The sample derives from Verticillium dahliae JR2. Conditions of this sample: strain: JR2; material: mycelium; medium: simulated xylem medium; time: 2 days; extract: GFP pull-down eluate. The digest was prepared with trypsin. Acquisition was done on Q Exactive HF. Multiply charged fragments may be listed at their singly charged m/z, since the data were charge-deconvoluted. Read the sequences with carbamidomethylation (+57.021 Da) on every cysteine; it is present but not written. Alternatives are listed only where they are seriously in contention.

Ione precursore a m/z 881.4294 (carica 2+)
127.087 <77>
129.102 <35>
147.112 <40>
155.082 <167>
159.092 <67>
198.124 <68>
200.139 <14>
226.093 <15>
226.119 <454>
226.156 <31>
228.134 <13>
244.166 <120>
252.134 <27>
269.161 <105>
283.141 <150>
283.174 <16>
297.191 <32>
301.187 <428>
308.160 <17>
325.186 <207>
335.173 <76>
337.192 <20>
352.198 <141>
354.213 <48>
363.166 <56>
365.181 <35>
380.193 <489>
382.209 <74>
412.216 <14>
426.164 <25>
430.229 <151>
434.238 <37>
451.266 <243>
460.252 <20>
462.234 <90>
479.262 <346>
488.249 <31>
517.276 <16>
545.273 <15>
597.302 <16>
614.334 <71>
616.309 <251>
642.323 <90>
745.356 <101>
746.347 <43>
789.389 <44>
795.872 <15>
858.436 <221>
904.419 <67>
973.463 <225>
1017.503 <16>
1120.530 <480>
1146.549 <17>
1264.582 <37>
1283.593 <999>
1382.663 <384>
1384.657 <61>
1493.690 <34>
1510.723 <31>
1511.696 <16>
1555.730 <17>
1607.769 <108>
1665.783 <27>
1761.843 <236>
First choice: PGPQVYFDIEWEGPK, confident, 99%
Modified residues: none; Share of listed intensity explained: 91%; Species: Verticillium dahliae; Precursor neutral mass: 1760.844 Da; Stretches of unproven order: P1-G2
Marked peaks: y10 at 1283.59 | b4 at 380.19 | y9 at 1120.53 | internal PQ at 226.12 | y3 at 301.19 | y11 at 1382.66 | b5 at 479.26 | y5 at 616.31 | a5 at 451.27 | precursor at 1761.84 | y8 at 973.46 | y7 at 858.44 | internal PQV at 325.19 | b2 at 155.08 | y4 at 430.23 | internal GPQ at 283.14 | a4 at 352.20 | y2 at 244.17 | y13 at 1607.77 | y6 at 745.36 | b6 at 642.32 | b5-NH3 at 462.23 | a2 at 127.09 | internal GPQV at 382.21 | a6 at 614.33 | internal PQ-CO at 198.12 | immonium W at 159.09 | b8 at 904.42 | b4-NH3 at 363.17 | b7 at 789.39 | y1 at 147.11 | y1-H2O at 129.10 | y12-NH3 at 1493.69 | y12 at 1510.72 | internal PQVY at 488.25 | y2-H2O at 226.16 | b3 at 252.13 | internal YFD at 426.16 | b10 at 1146.55 | b9 at 1017.50 | y13-NH3^2 at 795.87 | internal QV-CO at 200.14 | y4-H2O at 412.22 | internal QV at 228.13